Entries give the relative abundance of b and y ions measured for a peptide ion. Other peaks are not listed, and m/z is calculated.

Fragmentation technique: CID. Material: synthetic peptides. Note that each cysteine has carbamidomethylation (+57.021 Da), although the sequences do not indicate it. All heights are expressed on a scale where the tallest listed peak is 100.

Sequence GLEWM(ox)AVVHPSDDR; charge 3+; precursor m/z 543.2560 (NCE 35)
171.113	7	b2
175.119	1	y1
203.090	1	y3++
290.146	7	y2
295.132	1	y5++
300.155	6	b3
363.662	13	y6++
405.173	1	y3
413.196	14	y7++
462.730	13	y8++
492.205	1	y4
498.249	16	y9++
520.255	5	b9++
568.781	1	b10++
571.767	17	y10++
589.258	6	y5
612.298	1	b11++
633.270	6	b5
664.806	100	y11++
669.811	8	b12++
704.307	3	b6
726.317	2	y6
727.324	2	b13++
729.328	94	y12++
803.376	2	b7
825.385	1	y7
902.444	3	b8
924.453	1	y8
995.490	1	y9
1039.503	2	b9
1136.556	1	b10
1142.526	1	y10
1338.615	1	b12

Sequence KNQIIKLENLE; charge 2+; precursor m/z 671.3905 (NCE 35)
243.145	13	b2
261.145	7	y2
299.190	1	b5++
371.204	7	b3
373.208	1	y6++
375.187	6	y3
419.779	2	b7++
429.750	1	y7++
484.288	28	b4
484.300	28	b8++
486.292	4	y8++
504.230	5	y4
541.322	16	b9++
550.322	1	y9++
597.372	100	b5
597.864	100	b10++
607.343	10	y10++
617.314	11	y5
725.467	22	b6
745.409	62	y6
838.551	26	b7
858.493	51	y7
967.594	29	b8
971.577	25	y8
1081.636	11	b9
1099.636	14	y9
1194.720	3	b10
1213.679	56	y10

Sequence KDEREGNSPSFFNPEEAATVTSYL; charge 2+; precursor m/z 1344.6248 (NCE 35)
373.172	1	b3
382.197	1	y3
483.245	3	y4
529.273	3	b4
582.313	3	y5
658.315	7	b5
683.361	3	y6
697.820	1	b12++
715.337	3	b6
754.398	4	y7
803.368	2	b14++
825.435	3	y8
829.380	12	b7
867.890	3	b15++
916.412	16	b8
932.411	8	b16++
954.478	4	y9
967.929	8	b17++
1003.448	19	b18++
1013.465	9	b9
1053.972	24	b19++
1083.520	5	y10
1100.497	12	b10
1103.506	100	b20++
1154.030	39	b21++
1158.543	3	y21++
1180.573	31	y11
1197.546	36	b22++
1223.064	23	y22++
1247.565	26	b11
1279.078	76	b23++
1280.577	8	y23++
1294.616	3	y12

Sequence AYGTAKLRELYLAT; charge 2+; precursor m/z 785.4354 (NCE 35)
235.108	3	b2
292.129	3	b3
304.187	3	y3
353.200	1	b7++
393.177	6	b4
431.251	1	b8++
433.243	1	y7++
464.214	5	b5
467.250	3	y4
489.785	1	y8++
495.772	2	b9++
552.314	7	b10++
580.334	4	y5
589.351	2	y10++
592.309	5	b6
633.846	34	b11++
639.874	3	y11++
668.385	12	y12++
690.388	97	b12++
705.393	9	b7
709.377	1	y6
725.906	100	b13++
749.917	5	y13++
861.494	8	b8
865.478	10	y7
978.562	15	y8
990.537	7	b9
1103.621	29	b10
1106.657	9	y9
1177.694	6	y10
1266.684	10	b11
1278.742	1	y11
1335.763	3	y12
1379.768	5	b12
1450.805	2	b13
1498.826	1	y13

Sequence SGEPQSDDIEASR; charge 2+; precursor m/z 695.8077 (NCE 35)
262.151	1	y2
274.103	1	b3
333.188	2	y3
345.674	1	y6++
371.156	1	b4
462.231	4	y4
499.215	2	b5
510.733	1	y9++
559.260	100	y10++
575.315	3	y5
586.247	1	b6
623.781	1	y11++
652.292	1	y12++
690.342	1	y6
701.274	1	b7
805.369	3	y7
816.301	1	b8
892.401	8	y8
929.385	3	b9
1020.459	1	y9
1058.427	2	b10
1117.512	7	y10
1129.464	1	b11
1216.496	1	b12
1246.555	1	y11

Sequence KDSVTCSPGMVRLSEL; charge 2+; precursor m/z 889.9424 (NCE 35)
261.145	1	y2
331.161	3	b3
348.177	3	y3
430.230	5	b4
438.200	2	b8++
461.261	2	y4
501.276	8	y9++
531.277	4	b5
532.231	3	b10++
617.362	17	y5
659.816	15	b12++
675.331	7	y12++
691.308	9	b6
716.358	33	b13++
716.430	33	y6
768.381	13	y14++
778.340	22	b7
824.395	64	b15++
847.471	9	y7
875.393	7	b8
904.492	8	y8
932.414	3	b9
1001.545	100	y9
1063.455	12	b10
1088.577	57	y10
1162.523	11	b11
1248.608	34	y11
1318.624	2	b12
1349.655	68	y12
1431.708	1	b13
1448.724	10	y13
1518.740	4	b14
1535.756	21	y14
1647.783	1	b15
1650.783	19	y15

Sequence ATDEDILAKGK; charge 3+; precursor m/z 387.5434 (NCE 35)
147.113	1	y1
173.092	11	b2
202.137	1	y4++
204.134	1	y2
258.679	2	y5++
288.119	1	b3
315.221	9	y6++
332.229	1	y3
372.734	3	y7++
403.266	3	y4
417.162	1	b4
437.256	6	y8++
479.248	1	b9++
494.769	100	y9++
507.759	1	b10++
516.350	2	y5
532.189	2	b5
545.293	12	y10++
629.434	1	y6
645.273	1	b6
744.461	1	y7
758.357	1	b7

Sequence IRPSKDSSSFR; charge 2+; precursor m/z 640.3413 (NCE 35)
270.192	20	b2
291.690	1	b5++
292.145	1	y5++
322.187	1	y2
349.203	1	b6++
349.659	1	y6++
367.245	1	b3
392.719	1	b7++
409.219	2	y3
413.706	1	y7++
436.235	1	b8++
454.277	1	b4
457.222	2	y8++
496.251	3	y4
505.749	9	y9++
553.285	2	b10++
582.372	9	b5
583.283	100	y5
697.399	75	b6
698.310	35	y6
784.431	1	b7
826.405	3	y7
871.463	1	b8
913.437	2	y8
958.495	2	b9
1010.490	85	y9
1105.564	8	b10

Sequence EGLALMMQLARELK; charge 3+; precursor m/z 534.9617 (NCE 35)
187.071	1	b2
195.123	1	y3++
260.197	1	y2
273.174	1	y4++
300.155	1	b3
308.692	1	y5++
365.235	1	y6++
371.193	1	b4
389.239	1	y3
429.264	3	y7++
484.277	1	b5
494.784	22	y8++
545.341	1	y4
560.304	100	y9++
607.823	1	b11++
615.317	1	b6
616.846	30	y10++
652.365	10	y11++
672.344	1	b12++
708.907	1	y12++
729.462	1	y6
737.418	1	y13++
746.358	1	b7
857.520	1	y7
874.416	1	b8
987.500	1	b9
988.561	1	y8
1058.537	1	b10

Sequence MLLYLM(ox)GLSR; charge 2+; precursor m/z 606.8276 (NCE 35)
175.119	4	y1
245.132	39	b2
262.151	20	y2
290.150	1	y5++
346.692	5	y6++
358.216	33	b3
375.235	5	y3
428.223	3	y7++
432.257	39	y4
484.765	72	y8++
521.279	23	b4
541.307	19	y9++
579.292	55	y5
634.363	20	b5
692.376	70	y6
781.399	23	b6
838.420	6	b7
855.439	100	y7
951.504	27	b8
968.523	96	y8
1038.536	7	b9
1081.607	6	y9

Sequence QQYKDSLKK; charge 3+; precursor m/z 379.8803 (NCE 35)
138.108	2	y2++
147.113	18	y1
194.650	25	y3++
238.166	81	y4++
257.124	17	b2
275.208	24	y2
295.679	40	y5++
332.158	37	b5++
375.674	5	b6++
388.292	22	y3
420.188	10	b3
432.217	68	b7++
441.258	56	y7++
475.324	23	y4
496.264	100	b8++
505.287	56	y8++
548.283	6	b4
590.351	8	y5
663.310	4	b5
750.342	11	b6
863.426	2	b7

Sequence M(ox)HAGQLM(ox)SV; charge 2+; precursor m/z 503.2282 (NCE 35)
205.118	42	y2
285.102	8	b2
327.655	1	b6++
352.154	16	y3
356.139	4	b3
401.173	31	b7++
413.160	12	b4
444.689	100	b8++
465.238	14	y4
541.219	15	b5
593.296	2	y5
650.318	10	y6
654.303	30	b6
721.355	6	y7
801.338	77	b7
858.414	1	y8
888.370	5	b8

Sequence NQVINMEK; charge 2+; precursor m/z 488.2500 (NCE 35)
147.113	2	y1
243.109	39	b2
261.123	1	y4++
276.155	3	y2
342.177	28	b3
367.199	7	y6++
407.196	4	y3
431.229	25	y7++
455.261	9	b4
521.239	19	y4
569.304	1	b5
634.323	56	y5
700.345	3	b6
733.391	100	y6
829.387	5	b7
861.450	1	y7

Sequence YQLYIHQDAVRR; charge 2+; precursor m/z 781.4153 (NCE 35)
292.129	27	b2
331.220	1	y2
372.709	1	y6++
405.213	29	b3
430.288	1	y3
441.239	18	y7++
473.743	4	b7++
497.781	6	y8++
501.326	75	y4
531.256	1	b8++
568.277	11	b4
579.312	18	y9++
616.309	9	b10++
616.353	9	y5
635.854	31	y10++
681.361	6	b5
694.359	5	b11++
699.884	4	y11++
744.411	7	y6
818.420	19	b6
881.470	13	y7
946.478	14	b7
994.554	5	y8
1061.505	100	b8
1132.542	5	b9
1157.617	3	y9
1231.611	8	b10
1270.702	2	y10
1387.712	46	b11
1398.760	1	y11